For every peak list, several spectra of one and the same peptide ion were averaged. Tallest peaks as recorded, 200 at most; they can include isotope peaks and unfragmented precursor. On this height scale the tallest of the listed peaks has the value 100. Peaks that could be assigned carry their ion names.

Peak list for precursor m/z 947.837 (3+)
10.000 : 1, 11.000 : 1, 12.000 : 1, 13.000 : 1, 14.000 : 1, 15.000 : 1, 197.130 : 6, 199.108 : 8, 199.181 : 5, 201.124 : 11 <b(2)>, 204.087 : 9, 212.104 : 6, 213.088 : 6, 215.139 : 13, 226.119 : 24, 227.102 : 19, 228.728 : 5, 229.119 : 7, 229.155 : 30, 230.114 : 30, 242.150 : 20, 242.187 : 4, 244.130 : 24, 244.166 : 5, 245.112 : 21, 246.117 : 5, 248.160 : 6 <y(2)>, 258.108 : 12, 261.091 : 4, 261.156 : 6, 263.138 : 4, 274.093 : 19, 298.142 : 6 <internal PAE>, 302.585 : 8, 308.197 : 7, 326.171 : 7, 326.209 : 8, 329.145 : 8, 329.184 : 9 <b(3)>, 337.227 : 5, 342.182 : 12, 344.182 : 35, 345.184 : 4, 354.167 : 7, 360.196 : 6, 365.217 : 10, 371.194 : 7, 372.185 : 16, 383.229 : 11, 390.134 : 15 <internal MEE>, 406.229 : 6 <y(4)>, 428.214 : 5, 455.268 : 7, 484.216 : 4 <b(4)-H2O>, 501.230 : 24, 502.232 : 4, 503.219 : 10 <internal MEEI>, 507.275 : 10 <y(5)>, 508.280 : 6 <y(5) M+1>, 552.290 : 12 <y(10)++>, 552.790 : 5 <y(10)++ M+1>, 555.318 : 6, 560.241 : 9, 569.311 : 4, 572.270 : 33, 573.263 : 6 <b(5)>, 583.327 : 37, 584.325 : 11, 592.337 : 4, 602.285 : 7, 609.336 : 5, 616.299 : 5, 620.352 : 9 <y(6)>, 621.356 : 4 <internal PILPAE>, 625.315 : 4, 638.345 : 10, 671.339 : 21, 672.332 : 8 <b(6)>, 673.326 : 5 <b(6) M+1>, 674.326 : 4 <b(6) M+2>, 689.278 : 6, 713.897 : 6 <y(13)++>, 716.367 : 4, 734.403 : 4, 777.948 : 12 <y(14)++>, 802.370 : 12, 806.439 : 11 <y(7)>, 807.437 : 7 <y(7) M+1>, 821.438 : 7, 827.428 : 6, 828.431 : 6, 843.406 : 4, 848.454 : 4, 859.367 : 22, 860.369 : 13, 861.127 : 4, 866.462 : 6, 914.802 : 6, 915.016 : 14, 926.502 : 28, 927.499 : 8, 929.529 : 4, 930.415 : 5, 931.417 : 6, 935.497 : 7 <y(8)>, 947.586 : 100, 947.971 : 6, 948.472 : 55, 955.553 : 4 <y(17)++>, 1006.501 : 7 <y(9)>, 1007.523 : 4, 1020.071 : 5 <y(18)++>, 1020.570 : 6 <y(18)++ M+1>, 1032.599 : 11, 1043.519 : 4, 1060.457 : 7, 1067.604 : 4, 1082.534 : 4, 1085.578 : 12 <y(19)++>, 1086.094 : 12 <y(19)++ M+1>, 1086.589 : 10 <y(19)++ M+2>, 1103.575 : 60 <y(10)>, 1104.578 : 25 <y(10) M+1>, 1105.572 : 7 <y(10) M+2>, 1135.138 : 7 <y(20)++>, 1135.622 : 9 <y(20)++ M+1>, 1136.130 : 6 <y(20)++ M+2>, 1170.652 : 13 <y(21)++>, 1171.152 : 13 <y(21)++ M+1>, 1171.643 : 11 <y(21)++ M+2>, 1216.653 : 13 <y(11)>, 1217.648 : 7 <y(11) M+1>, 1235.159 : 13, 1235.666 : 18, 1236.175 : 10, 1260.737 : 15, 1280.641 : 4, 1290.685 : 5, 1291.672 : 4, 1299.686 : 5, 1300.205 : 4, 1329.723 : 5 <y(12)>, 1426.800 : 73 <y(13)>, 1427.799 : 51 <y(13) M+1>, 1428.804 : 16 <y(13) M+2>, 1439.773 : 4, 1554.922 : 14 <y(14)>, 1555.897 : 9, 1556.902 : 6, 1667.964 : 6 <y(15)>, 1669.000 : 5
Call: SLQE(+43.99)AVMEEIIKPILPAEWLTSATK
Confidence in the match: very high, 99%
Molecular formula: C128H209N29O41S; Calculated monoisotopic mass: 2840.4881 Da; Explained intensity: 34%

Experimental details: In terms of species, the sample is from Escherichia coli. Fragmented by HCD.